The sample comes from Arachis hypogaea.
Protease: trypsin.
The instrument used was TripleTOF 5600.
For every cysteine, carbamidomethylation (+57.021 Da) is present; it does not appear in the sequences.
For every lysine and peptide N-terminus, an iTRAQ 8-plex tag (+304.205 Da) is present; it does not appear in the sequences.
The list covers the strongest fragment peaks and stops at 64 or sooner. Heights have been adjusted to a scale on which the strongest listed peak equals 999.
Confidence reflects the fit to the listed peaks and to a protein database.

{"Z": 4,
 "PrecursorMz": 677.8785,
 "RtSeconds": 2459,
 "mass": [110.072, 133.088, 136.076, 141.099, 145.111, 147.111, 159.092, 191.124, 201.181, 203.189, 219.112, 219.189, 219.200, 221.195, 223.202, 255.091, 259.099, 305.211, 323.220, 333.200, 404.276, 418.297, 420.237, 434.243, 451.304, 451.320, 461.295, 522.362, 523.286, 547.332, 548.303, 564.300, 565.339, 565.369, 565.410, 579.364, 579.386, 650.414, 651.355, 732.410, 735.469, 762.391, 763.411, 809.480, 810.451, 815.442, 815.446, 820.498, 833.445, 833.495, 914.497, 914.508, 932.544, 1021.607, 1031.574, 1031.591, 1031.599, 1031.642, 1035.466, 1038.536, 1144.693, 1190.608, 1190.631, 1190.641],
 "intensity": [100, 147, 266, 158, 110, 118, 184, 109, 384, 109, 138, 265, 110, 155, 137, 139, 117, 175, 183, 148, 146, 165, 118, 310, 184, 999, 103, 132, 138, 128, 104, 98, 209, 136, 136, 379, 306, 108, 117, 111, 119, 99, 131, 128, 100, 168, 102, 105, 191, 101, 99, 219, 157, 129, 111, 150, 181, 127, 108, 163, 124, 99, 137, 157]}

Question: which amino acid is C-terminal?
Lysine (K)

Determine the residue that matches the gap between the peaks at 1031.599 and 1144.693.
A gap of 113.094 fits leucine or isoleucine (L/I), residue mass 113.084.

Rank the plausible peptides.
EIQGTVVLVFQPAEEGGAGAK (confidence 99%)

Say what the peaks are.
451.320 y(1)+
522.362 y(2)+
579.386 y(3)+
650.414 y(4)+
1190.631 y(10)+
547.332 b(2)+
732.410 b(4)+
932.544 b(6)+
1031.599 b(7)+
1144.693 b(8)+
815.446 b(5)-H2O+
914.508 b(6)-H2O+
305.211 whole tag

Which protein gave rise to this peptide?
Peptidase M20 dimerisation domain-containing protein (Ahy_B09g095086, A0A444XDA0), residues 191 to 211; it is shared, with other genes numbering 3.

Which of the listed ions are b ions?
b2, b4, b6, b7 and b8.